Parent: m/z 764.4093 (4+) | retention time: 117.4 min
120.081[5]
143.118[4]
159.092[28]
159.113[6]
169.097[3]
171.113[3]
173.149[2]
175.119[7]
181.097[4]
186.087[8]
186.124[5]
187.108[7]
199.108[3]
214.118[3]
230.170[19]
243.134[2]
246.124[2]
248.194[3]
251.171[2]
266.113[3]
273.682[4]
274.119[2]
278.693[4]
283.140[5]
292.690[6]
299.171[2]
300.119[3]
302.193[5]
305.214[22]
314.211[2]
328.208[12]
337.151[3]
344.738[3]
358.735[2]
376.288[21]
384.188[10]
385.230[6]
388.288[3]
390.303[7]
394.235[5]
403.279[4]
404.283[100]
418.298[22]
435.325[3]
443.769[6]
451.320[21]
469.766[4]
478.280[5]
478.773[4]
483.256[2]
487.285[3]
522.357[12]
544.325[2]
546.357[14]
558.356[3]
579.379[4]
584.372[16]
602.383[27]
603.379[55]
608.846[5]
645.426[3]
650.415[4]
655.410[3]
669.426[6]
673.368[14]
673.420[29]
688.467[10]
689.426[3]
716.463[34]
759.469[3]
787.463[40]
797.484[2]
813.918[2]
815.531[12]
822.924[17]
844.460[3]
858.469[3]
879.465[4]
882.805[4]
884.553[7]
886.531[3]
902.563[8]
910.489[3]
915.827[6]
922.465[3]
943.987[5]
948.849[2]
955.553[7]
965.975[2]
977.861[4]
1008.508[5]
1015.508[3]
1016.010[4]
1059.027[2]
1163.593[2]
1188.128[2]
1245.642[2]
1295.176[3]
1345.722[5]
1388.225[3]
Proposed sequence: [TMTpro]-RIDTPSLEEPSDLEELEQFAK[TMTpro] - probable
Modifications: a TMTpro tag on the N-terminus and a TMTpro tag on K21 | Precursor error: +0.9 ppm | Intensity explained: 16% | Protein match: POU domain, class 2, transcription factor 1 (POU2F1, P14859) | Position in protein: 273-293 | Protein's organism: Homo sapiens
Peak identities:
immonium F 120.081
cleaved tag 305.214
y1 451.320
b6-H2O 2+ 478.773
y2 522.357
b7 2+ 544.325
b8 2+ 608.846
y3 669.426
b9 2+ 673.368
b3 689.426
y4 797.484
b12-H2O 2+ 813.918
b12 2+ 822.924
b13 2+ 879.465
b14 2+ 943.987
b15 2+ 1008.508
b9 1345.722

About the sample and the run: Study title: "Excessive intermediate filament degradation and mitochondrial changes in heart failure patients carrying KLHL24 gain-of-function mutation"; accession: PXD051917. The sample comes from Homo sapiens. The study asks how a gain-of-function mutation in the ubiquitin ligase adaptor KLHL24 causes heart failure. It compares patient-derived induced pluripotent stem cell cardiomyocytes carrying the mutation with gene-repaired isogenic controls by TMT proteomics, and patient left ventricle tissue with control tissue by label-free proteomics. Proteins were subjected to digestion with trypsin. Fragmentation was carried out by HCD, with Orbitrap Exploris 480 as the instrument.